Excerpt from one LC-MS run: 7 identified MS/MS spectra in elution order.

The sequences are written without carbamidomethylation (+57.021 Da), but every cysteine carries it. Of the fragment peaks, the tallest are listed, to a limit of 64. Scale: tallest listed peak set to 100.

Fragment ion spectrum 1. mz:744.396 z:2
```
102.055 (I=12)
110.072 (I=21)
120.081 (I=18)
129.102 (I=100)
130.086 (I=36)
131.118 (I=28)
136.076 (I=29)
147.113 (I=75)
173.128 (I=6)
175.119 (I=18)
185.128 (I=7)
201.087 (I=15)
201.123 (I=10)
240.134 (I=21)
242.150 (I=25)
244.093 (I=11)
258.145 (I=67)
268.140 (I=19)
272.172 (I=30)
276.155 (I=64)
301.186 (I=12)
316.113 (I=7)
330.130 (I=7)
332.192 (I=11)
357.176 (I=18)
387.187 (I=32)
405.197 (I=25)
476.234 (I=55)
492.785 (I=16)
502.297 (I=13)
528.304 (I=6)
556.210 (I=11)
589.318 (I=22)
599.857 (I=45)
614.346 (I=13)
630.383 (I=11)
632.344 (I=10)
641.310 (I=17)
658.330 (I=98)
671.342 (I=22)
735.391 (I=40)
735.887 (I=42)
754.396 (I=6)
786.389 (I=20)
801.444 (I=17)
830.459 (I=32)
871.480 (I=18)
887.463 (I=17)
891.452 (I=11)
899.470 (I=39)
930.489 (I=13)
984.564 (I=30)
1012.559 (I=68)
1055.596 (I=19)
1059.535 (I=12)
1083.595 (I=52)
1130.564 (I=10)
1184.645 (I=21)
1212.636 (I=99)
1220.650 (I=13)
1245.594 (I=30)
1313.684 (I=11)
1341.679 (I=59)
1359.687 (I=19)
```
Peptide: (-17.03)-QRKFDQLLAEEK
Probability correct: 99%
Calculated mass: 1486.7780 Da | Backbone bonds with an ion: 8 of 11 | Observed mass: 1486.777 Da | Order not shown by the fragments: Q1-R2, K3-D5
What each peak is:
- 129.102: y1-H2O
- 1212.636: b10
- 658.330: b5
- 147.113: y1
- 1012.559: b8
- 258.145: y2-H2O
- 276.155: y2
- 1341.679: b11
- 476.234: y4
- 1083.595: b9
- 735.887: prec-NH3(2+)
- 735.391: prec-H2O(2+)
- 899.470: b7
- 130.086: y1-NH3
- 387.187: y3-H2O
- 830.459: y7
- 984.564: a8
- 405.197: y3
- 242.150: QL internal
- 589.318: y5
- 671.342: b11(2+)
- 1184.645: a10
- 786.389: b6
- 268.140: b2
- 1055.596: a9
- 871.480: a7
- 120.081: imm(F)
- 357.176: DQL internal
- 641.310: b5-NH3
- 201.087: AE internal
- 1220.650: y10
- 102.055: imm(E)
- 244.093: DQ internal
- 1313.684: a11
- 185.128: LA internal
- 330.130: AEE internal

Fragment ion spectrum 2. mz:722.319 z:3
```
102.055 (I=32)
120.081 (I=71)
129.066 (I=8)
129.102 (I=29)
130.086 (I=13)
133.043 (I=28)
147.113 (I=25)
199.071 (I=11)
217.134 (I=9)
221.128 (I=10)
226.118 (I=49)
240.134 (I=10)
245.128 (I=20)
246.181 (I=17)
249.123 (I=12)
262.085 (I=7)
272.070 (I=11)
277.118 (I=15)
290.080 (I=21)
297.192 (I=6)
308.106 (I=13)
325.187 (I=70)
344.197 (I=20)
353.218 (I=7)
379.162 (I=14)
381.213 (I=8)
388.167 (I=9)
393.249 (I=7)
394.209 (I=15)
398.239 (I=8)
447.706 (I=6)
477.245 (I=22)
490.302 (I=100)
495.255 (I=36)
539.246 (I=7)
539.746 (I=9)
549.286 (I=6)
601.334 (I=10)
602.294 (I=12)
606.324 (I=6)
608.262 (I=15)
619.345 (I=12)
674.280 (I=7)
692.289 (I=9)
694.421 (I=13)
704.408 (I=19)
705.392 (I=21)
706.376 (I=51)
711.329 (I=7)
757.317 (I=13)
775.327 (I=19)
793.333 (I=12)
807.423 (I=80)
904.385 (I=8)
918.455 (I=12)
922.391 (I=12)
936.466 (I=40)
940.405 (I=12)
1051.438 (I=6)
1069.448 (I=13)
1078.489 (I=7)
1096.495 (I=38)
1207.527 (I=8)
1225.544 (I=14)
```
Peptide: EKDTM(+15.99)ATFECETSEPFVK
Probability correct: 99%
Calculated mass: 2163.9340 Da | Backbone bonds with an ion: 12 of 17 | Species: Homo sapiens | Observed mass: 2163.935 Da | Order not shown by the fragments: E1-A6
What each peak is:
- 490.302: y4
- 807.423: y7
- 120.081: imm(F)
- 706.376: y6
- 936.466: y8
- 1096.495: y9
- 102.055: a1
- 129.102: y1-H2O
- 133.043: imm(C(cam))
- 147.113: y1
- 290.080: EC internal
- 344.197: PFV internal
- 245.128: PF internal
- 775.327: b7-H2O
- 246.181: y2
- 277.118: FE internal
- 1225.544: y10
- 1069.448: b9
- 130.086: y1-NH3
- 940.405: b8
- 918.455: y8-H2O
- 922.391: b8-H2O
- 793.333: b7
- 249.123: TF internal
- 619.345: y5
- 272.070: EC-H2O internal
- 601.334: y5-H2O
- 240.134: b2-H2O
- 221.128: TF-CO internal
- 692.289: b6
- 539.746: y9-H2O(2+)
- 217.134: PF-CO internal
- 388.167: b7-H2O(2+)
- 1207.527: y10-H2O
- 262.085: EC-CO internal
- 393.249: y3
- 674.280: b6-H2O
- 1078.489: y9-H2O
- 1051.438: b9-H2O

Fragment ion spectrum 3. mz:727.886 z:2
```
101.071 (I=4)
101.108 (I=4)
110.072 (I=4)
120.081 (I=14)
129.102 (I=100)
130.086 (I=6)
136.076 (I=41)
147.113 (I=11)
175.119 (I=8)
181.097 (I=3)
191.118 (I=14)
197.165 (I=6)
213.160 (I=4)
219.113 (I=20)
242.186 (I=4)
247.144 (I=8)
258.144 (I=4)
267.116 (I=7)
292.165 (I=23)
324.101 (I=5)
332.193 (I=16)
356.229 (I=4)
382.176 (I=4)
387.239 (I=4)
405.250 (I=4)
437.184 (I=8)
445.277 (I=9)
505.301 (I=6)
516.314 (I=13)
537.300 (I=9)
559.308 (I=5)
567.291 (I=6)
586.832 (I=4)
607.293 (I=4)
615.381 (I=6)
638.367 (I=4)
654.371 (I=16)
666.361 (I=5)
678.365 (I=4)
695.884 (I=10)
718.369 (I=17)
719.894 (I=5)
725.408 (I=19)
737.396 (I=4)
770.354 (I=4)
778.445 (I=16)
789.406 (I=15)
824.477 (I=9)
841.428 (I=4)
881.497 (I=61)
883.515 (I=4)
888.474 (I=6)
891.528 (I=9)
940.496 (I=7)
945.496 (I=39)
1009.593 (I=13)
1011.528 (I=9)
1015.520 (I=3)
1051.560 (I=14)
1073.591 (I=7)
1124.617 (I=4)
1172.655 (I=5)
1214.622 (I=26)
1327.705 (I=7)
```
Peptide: AFYKGVAPLWM(+15.99)R
Probability correct: 99%
Calculated mass: 1453.7540 Da | Backbone bonds with an ion: 7 of 11 | Species: Homo sapiens | Observed mass: 1453.757 Da | Order not shown by the fragments: A1-F2, P8-M11
What each peak is:
- 881.497: y8-CH4SO
- 136.076: imm(Y)
- 945.496: y8
- 219.113: b2
- 725.408: y6-CH4SO
- 718.369: y5
- 654.371: y5-CH4SO
- 789.406: y6
- 191.118: a2
- 120.081: imm(F)
- 1009.593: y9-CH4SO
- 695.884: prec-CH4SO(2+)
- 537.300: y9(2+)
- 824.477: y7-CH4SO
- 175.119: y1
- 1073.591: y9
- 505.301: y9-CH4SO(2+)
- 567.291: b5
- 888.474: y7
- 1172.655: y10-CH4SO
- 666.361: b6
- 356.229: KGVA internal
- 737.396: b7
- 101.108: imm(K)
- 638.367: a6
- 382.176: b3
Likely co-fragmented peptide: KLYCIYVAIGQK [z=2] - y1 147.113, b2 242.186, y3 332.193, b3 405.250, y4 445.277, y5 516.314, y6 615.381, b5 678.365, y7 778.445, b6 841.428, y8 891.528, b7 940.496, b8 1011.528, y9 1051.560, b9 1124.617, y10 1214.622, y11 1327.705

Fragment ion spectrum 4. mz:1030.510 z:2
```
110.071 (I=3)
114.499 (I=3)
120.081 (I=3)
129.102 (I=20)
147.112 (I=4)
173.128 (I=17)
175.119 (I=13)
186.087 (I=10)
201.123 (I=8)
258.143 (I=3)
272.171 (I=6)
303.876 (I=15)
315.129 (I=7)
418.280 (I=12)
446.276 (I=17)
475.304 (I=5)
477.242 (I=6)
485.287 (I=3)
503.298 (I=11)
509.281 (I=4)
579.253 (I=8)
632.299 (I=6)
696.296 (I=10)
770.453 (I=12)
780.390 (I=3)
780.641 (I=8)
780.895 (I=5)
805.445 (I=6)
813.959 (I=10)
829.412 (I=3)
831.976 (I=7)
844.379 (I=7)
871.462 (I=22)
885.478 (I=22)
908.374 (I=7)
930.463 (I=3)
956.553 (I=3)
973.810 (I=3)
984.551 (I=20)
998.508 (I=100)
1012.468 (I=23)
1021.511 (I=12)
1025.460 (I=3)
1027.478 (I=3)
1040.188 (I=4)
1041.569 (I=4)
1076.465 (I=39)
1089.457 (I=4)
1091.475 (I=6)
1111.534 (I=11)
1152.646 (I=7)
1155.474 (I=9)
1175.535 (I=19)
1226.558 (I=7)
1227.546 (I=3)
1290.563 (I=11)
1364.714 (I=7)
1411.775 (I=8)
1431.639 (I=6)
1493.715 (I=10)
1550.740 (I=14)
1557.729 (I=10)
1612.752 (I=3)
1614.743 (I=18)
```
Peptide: KGFIGPGIDVPAPDM(+15.99)STGER
Probability correct: 90%
Calculated mass: 2059.0044 Da | Backbone bonds with an ion: 8 of 19 | Species: Homo sapiens | Observed mass: 2059.005 Da | Order not shown by the fragments: K1-I4, P6-I8, P11-A12, P13-D14, M15-E19
What each peak is:
- 998.508: prec-CH4SO(2+)
- 1076.465: y10
- 1012.468: y10-CH4SO
- 885.478: b9
- 984.551: b10
- 1175.535: y11
- 1614.743: y16
- 446.276: b4
- 1550.740: y16-CH4SO
- 175.119: y1
- 1021.511: prec-H2O(2+)
- 770.453: b8
- 418.280: a4
- 1290.563: y12
- 1111.534: y11-CH4SO
- 503.298: b5
- 1557.729: y15
- 1493.715: y15-CH4SO
- 696.296: y6
- 1226.558: y12-CH4SO
- 1152.646: b12
- 908.374: y8
- 1364.714: b14
- 844.379: y8-CH4SO
- 632.299: y6-CH4SO
- 475.304: a5
- 120.081: imm(F)
- 485.287: b5-H2O
- 956.553: a10

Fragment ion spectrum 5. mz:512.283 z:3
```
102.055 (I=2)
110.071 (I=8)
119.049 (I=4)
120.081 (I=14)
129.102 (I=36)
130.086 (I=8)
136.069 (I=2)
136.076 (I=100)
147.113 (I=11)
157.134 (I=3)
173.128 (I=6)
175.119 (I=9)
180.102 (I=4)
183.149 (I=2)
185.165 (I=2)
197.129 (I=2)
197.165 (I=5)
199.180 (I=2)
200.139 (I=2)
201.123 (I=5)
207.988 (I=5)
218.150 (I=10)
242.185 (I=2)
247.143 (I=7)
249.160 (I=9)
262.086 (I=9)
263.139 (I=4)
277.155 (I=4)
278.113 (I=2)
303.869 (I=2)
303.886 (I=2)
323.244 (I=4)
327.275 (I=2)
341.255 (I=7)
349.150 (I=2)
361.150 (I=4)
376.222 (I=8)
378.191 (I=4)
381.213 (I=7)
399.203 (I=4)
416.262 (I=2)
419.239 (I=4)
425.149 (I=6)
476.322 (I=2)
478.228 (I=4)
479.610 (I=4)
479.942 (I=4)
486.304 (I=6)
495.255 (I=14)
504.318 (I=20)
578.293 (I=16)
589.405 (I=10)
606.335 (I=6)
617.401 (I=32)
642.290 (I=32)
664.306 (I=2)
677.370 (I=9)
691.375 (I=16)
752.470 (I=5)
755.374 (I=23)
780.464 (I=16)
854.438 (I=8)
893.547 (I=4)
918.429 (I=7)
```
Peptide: KLVYLYLM(+15.99)NYAK
Probability correct: 99%
Calculated mass: 1533.8265 Da | Backbone bonds with an ion: 10 of 11 | Observed mass: 1533.827 Da | Order not shown by the fragments: K1-L2
What each peak is:
- 136.076: imm(Y)
- 129.102: y1-H2O
- 617.401: b5
- 642.290: y5
- 755.374: y6
- 504.318: b4
- 691.375: y6-CH4SO
- 578.293: y5-CH4SO
- 780.464: b6
- 495.255: y4
- 147.113: y1
- 589.405: a5
- 218.150: y2
- 249.160: YL-CO internal
- 262.086: M(+15.99)N internal
- 130.086: y1-NH3
- 376.222: LVY internal
- 854.438: y7-CH4SO
- 381.213: y3
- 918.429: y7
- 341.255: b3
- 425.149: M(+15.99)NY internal
- 486.304: b4-H2O
- 752.470: a6
- 201.123: y2-NH3
- 323.244: b3-H2O
- 893.547: b7
- 478.228: y4-NH3
- 263.139: VY internal
- 378.191: y6(2+)
- 277.155: YL internal
- 242.185: b2
- 349.150: NYA internal
- 476.322: a4
- 278.113: NY internal
- 200.139: y2-H2O

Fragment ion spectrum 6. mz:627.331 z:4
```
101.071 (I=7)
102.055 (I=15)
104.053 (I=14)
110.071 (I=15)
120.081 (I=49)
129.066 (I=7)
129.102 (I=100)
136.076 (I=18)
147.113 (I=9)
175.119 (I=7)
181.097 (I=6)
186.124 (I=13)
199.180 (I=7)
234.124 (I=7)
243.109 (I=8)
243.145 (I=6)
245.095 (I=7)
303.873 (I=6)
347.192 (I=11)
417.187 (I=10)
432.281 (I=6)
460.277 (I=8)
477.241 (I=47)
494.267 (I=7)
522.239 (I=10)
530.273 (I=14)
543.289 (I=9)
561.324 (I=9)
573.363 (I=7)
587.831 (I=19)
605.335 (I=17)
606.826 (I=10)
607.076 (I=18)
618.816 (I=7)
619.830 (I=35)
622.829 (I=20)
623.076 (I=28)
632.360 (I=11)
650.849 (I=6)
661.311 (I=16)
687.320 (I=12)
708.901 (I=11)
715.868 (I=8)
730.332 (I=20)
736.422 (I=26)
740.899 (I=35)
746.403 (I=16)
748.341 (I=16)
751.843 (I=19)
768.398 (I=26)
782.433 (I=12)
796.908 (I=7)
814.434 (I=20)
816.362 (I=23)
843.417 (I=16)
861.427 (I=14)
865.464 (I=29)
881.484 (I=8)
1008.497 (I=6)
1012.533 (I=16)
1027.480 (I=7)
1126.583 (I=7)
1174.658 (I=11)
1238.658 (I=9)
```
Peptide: EPAHLMSLFGGKPM(+15.99)IIYKGGTSR
Probability correct: 90%
Calculated mass: 2505.2872 Da | Backbone bonds with an ion: 8 of 22 | Species: Homo sapiens | Observed mass: 2505.295 Da | Order not shown by the fragments: E1-L8, G10-K12, P13-I15, G19-S22
What each peak is:
- 120.081: imm(F)
- 477.241: y5
- 619.830: y11(2+)
- 740.899: y14(2+)
- 623.076: prec-NH3(4+)
- 768.398: y7
- 814.434: y15(2+)
- 622.829: prec-H2O(4+)
- 587.831: y11-CH4SO(2+)
- 136.076: imm(Y)
- 605.335: y6
- 661.311: b6-H2O
- 748.341: b7-H2O
- 110.071: imm(H)
- 102.055: a1
- 861.427: b8-H2O
- 530.273: b5-H2O
- 104.053: imm(M)
- 186.124: GK internal
- 782.433: y15-CH4SO(2+)
- 708.901: y14-CH4SO(2+)
- 1174.658: y11-CH4SO
- 417.187: b4-H2O
- 543.289: y15(3+)
- 1238.658: y11
- 881.484: y8
- 245.095: PM(+15.99) internal
- 494.267: y14(3+)
- 175.119: y1
- 1008.497: b9-H2O
- 243.145: GGK internal

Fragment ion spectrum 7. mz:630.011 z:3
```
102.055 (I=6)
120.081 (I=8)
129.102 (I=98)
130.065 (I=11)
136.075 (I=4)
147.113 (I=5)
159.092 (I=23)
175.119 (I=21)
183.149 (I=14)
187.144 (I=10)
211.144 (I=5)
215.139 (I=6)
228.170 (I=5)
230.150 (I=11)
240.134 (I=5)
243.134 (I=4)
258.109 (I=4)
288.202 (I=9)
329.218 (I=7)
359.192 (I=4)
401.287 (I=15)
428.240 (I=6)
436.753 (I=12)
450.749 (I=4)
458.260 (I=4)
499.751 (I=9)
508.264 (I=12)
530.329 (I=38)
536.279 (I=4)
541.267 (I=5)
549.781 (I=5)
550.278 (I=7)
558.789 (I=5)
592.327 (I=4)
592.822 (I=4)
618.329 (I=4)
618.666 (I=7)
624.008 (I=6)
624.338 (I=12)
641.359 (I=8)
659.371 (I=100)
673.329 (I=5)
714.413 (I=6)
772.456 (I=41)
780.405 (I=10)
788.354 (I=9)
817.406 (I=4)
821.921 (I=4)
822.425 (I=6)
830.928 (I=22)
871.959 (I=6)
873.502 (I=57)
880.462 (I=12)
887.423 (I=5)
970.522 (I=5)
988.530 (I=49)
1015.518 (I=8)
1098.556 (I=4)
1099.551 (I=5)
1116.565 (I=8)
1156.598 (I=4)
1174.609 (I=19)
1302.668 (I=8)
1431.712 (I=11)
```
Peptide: KVTKEQWDTIEELIR
Probability correct: 99%
Calculated mass: 1887.0102 Da | Backbone bonds with an ion: 14 of 14 | Species: Homo sapiens | Observed mass: 1887.011 Da | Order not shown by the fragments: none
What each peak is:
- 659.371: y5
- 873.502: y7
- 988.530: y8
- 772.456: y6
- 530.329: y4
- 159.092: imm(W)
- 830.928: y13(2+)
- 175.119: y1
- 1174.609: y9
- 401.287: y3
- 624.338: prec-NH3(3+)
- 880.462: y14(2+)
- 508.264: b8(2+)
- 230.150: TK internal
- 1431.712: y11
- 187.144: TI-CO internal
- 780.405: y12(2+)
- 499.751: b8-NH3(2+)
- 288.202: y2
- 1116.565: b9
- 641.359: y5-H2O
- 1302.668: y10
- 1015.518: b8
- 550.278: b9-NH3(2+)
- 329.218: b3
- 714.413: b6
- 822.425: y13-H2O(2+)+i
- 102.055: imm(E)
- 215.139: TI internal
- 624.008: prec-H2O(3+)
- 211.144: b2-NH3
- 228.170: b2
- 549.781: b9-H2O(2+)
- 1099.551: b9-H2O+i
- 970.522: y8-H2O
- 558.789: b9(2+)
- 258.109: EQ internal
- 821.921: y13-H2O(2+)
- 458.260: VTKE internal
- 243.134: IE internal
- 1098.556: b9-H2O
- 359.192: TKE internal
- 450.749: b7(2+)
- 1156.598: y9-H2O

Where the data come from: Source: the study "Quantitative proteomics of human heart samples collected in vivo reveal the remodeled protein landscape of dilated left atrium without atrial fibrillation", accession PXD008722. Species sampled: Homo sapiens. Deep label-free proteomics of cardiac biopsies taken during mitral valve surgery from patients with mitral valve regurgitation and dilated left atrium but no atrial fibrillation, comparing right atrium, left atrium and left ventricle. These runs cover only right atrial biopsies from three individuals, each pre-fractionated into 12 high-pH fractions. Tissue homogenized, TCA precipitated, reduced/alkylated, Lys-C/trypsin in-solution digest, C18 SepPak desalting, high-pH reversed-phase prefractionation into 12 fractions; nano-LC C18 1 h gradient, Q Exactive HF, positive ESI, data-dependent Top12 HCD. Experimental condition: material: right atrium biopsy; clinical group: mitral valve regurgitation; fraction: 7. Cleaved with trypsin. Fragmentation | HCD.